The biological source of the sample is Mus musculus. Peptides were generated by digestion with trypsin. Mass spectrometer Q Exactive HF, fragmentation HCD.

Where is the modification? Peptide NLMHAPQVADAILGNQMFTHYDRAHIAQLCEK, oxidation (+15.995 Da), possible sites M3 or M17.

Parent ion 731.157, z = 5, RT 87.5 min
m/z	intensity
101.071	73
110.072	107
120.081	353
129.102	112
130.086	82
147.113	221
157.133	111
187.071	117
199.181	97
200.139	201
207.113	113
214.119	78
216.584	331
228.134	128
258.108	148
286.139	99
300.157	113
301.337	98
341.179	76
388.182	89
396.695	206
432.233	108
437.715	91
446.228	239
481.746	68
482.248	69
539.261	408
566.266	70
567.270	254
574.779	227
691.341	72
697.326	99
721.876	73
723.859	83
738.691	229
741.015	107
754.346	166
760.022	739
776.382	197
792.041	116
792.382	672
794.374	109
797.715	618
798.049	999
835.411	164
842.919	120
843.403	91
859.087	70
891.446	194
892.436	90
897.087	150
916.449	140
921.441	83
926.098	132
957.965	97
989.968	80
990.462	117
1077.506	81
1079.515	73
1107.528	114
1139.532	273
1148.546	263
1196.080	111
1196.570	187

The modification is placed on M17, which gives NLMHAPQVADAILGNQM[+15.9949]FTHYDRAHIAQLCEK. The fragment evidence, b10++ at 539.261, y19+++ at 760.022 and y20+++ at 797.715, agrees with M17 but not with M3.

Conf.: very high
Fragment assignments:
m/z 147.113: y1
m/z 691.341: y6
m/z 723.859: y12++
m/z 842.919: y14++
m/z 916.449: y15++
m/z 989.968: y16++
m/z 741.015: y18+++
m/z 1139.532: y19++
m/z 760.022: y19+++
m/z 1196.080: y20++
m/z 797.715: y20+++
m/z 835.411: y21+++
m/z 859.087: y22+++
m/z 228.134: b2
m/z 567.270: b5
m/z 792.382: b7
m/z 396.695: b7++
m/z 891.446: b8
m/z 446.228: b8++
m/z 481.746: b9++
m/z 1077.506: b10
m/z 539.261: b10++
m/z 1148.546: b11
m/z 574.779: b11++
m/z 129.102: y1-H2O
m/z 130.086: y1-NH3
m/z 957.965: y16-CH4SO++
m/z 1107.528: y19-CH4SO++
m/z 388.182: b7-NH3++
m/z 437.715: b8-NH3++
m/z 566.266: b11-NH3++
m/z 200.139: a2
m/z 187.071: int. AD
m/z 258.108: int. ADA
m/z 286.139: int. VAD
m/z 300.157: int. DAI
m/z 101.071: imm. Q
m/z 110.072: imm. H
m/z 120.081: imm. F
m/z 482.248: b9++ 13C
m/z 798.049: y20+++ 13C
m/z 990.462: y16++ 13C